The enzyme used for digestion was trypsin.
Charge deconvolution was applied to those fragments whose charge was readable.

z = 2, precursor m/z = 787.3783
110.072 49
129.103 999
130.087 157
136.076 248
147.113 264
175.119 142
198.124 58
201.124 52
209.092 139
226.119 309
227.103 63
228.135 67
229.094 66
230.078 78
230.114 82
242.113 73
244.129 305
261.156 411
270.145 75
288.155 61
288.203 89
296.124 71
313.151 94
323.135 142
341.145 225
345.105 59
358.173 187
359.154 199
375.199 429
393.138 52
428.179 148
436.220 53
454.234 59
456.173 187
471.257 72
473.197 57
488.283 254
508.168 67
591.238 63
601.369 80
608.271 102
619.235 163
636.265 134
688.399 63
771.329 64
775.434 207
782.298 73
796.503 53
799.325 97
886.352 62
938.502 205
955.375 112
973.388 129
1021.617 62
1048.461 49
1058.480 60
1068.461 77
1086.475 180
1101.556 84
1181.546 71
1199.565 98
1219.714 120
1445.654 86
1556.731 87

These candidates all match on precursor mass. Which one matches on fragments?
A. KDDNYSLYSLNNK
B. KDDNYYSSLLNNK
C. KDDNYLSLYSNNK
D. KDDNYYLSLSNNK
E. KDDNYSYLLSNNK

KDDNYYSSLLNNK, choice B.

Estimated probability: 0.99
Peak assignments:
y1-H2O	129.103
y1-NH3	130.087
imm(Y)	136.076
y1	147.113
internal SL	201.124
b2-H2O	226.119
b2-NH3	227.103
internal LN	228.135
internal NN	229.094
internal DN	230.078
b2	244.129
y2	261.156
internal SSL-H2O	270.145
internal SSL	288.155
b3-H2O	341.145
internal DDN	345.105
y3-NH3	358.173
b3	359.154
y3	375.199
internal DNY	393.138
b4-NH3	456.173
y4-NH3	471.257
b4	473.197
y4	488.283
internal DDNY	508.168
y5	601.369
a5	608.271
b5-NH3	619.235
b5	636.265
y6	688.399
a6	771.329
y7	775.434
b6-NH3	782.298
b6	799.325
b7	886.352
y8	938.502
b8-H2O	955.375
b8	973.388
a9	1058.480
b9-H2O	1068.461
b9	1086.475
y9	1101.556
b10-H2O	1181.546
b10	1199.565
y12	1445.654